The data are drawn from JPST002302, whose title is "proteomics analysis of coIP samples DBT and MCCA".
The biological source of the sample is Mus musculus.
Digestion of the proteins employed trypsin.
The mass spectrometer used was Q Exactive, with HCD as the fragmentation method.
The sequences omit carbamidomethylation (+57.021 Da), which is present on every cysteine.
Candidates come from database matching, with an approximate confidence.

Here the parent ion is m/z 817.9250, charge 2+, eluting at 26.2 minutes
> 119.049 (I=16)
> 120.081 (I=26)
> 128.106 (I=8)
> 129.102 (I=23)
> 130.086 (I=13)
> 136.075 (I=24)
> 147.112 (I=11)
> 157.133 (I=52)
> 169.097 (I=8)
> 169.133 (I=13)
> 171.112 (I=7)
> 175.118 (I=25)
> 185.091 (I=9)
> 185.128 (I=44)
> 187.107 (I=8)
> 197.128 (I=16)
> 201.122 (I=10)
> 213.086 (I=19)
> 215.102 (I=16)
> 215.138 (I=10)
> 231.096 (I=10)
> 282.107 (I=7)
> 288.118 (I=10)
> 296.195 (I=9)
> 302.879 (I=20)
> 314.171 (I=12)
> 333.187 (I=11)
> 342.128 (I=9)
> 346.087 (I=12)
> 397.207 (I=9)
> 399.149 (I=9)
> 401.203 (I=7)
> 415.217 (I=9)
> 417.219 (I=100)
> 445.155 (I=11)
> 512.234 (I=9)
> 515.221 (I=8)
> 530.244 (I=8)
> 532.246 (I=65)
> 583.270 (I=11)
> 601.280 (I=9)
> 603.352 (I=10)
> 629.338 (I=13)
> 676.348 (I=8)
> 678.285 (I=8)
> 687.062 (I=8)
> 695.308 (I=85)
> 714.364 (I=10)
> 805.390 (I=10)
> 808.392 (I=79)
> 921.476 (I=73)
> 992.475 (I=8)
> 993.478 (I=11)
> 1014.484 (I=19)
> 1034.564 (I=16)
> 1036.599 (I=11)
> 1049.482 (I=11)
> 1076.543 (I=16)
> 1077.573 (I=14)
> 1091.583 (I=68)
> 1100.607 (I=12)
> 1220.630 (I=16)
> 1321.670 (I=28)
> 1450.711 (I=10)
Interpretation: ALETEGLLLYN(deam)GNAR (0.98)
Mods: deamidation on N11; Matched intensity: 65%; Taxon: Mus musculus
Fragment ions:
> 119.049 (I=16) none
> 120.081 (I=26) none
> 128.106 (I=8) none
> 129.102 (I=23) none
> 130.086 (I=13) none
> 136.075 (I=24) Imm-Y
> 147.112 (I=11) none
> 157.133 (I=52) a2
> 169.097 (I=8) none
> 169.133 (I=13) none
> 171.112 (I=7) GL internal
> 175.118 (I=25) y1
> 185.091 (I=9) none
> 185.128 (I=44) b2
> 187.107 (I=8) none
> 197.128 (I=16) none
> 201.122 (I=10) none
> 213.086 (I=19) ET-H2O internal
> 215.102 (I=16) none
> 215.138 (I=10) none
> 231.096 (I=10) ET internal
> 282.107 (I=7) none
> 288.118 (I=10) TEG internal
> 296.195 (I=9) none
> 302.879 (I=20) none
> 314.171 (I=12) b3
> 333.187 (I=11) none
> 342.128 (I=9) none
> 346.087 (I=12) none
> 397.207 (I=9) b4-H2O
> 399.149 (I=9) none
> 401.203 (I=7) TEGL internal
> 415.217 (I=9) b4
> 417.219 (I=100) y4
> 445.155 (I=11) none
> 512.234 (I=9) none
> 515.221 (I=8) y5-NH3
> 530.244 (I=8) none
> 532.246 (I=65) y5
> 583.270 (I=11) b6-H2O
> 601.280 (I=9) b6
> 603.352 (I=10) none
> 629.338 (I=13) none
> 676.348 (I=8) none
> 678.285 (I=8) y6-NH3
> 687.062 (I=8) none
> 695.308 (I=85) y6
> 714.364 (I=10) b7
> 805.390 (I=10) none
> 808.392 (I=79) y7
> 921.476 (I=73) y8
> 992.475 (I=8) none
> 993.478 (I=11) none
> 1014.484 (I=19) none
> 1034.564 (I=16) y9
> 1036.599 (I=11) none
> 1049.482 (I=11) none
> 1076.543 (I=16) none
> 1077.573 (I=14) none
> 1091.583 (I=68) y10
> 1100.607 (I=12) none
> 1220.630 (I=16) y11
> 1321.670 (I=28) y12
> 1450.711 (I=10) y13